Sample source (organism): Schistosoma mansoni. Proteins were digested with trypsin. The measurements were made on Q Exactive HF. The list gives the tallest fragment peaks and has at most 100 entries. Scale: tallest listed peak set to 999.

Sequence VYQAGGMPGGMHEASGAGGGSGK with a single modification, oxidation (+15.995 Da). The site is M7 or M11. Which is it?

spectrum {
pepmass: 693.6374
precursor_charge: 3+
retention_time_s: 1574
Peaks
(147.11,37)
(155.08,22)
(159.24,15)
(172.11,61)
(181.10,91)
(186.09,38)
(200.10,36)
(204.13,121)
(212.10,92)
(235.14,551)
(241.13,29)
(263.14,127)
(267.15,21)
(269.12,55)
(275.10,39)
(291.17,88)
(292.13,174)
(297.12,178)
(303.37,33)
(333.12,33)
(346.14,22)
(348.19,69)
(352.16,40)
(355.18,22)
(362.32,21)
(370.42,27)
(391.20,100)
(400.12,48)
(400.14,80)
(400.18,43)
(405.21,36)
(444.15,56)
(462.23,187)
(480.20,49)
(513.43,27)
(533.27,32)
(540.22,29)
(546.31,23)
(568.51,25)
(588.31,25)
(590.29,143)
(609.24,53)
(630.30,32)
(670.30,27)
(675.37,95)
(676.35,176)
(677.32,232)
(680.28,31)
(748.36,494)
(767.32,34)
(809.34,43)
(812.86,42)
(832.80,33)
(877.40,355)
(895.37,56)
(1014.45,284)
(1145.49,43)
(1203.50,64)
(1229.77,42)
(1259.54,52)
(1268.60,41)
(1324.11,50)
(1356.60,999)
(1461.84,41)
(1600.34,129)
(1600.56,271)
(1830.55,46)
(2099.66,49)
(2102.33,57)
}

The modification sits at M7, so the peptide is VYQAGGM[Oxidation]PGGMHEASGAGGGSGK. The assignment to M7 agrees with y13 at 1145.49, y15 at 1259.54 and y16 at 1356.60, while the assignment to M11 does not.

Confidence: firm
Peaks accounted for:
* 147.11 = y1
* 155.08 = PG internal
* 172.11 = QA-CO internal
* 186.09 = AGG internal
* 200.10 = QA internal
* 204.13 = y2
* 212.10 = PGG internal
* 235.14 = a2
* 263.14 = b2
* 291.17 = y3
* 292.13 = YQ internal
* 333.12 = AGGM[Oxidation] internal
* 348.19 = y4
* 391.20 = b3
* 405.21 = y5
* 462.23 = b4
* 480.20 = PGGMH internal
* 533.27 = y7
* 590.29 = y8
* 609.24 = PGGMHE internal
* 677.32 = y9
* 748.36 = y10
* 809.34 = b17^2
* 1014.45 = y12
* 1145.49 = y13
* 1259.54 = y15
* 1356.60 = y16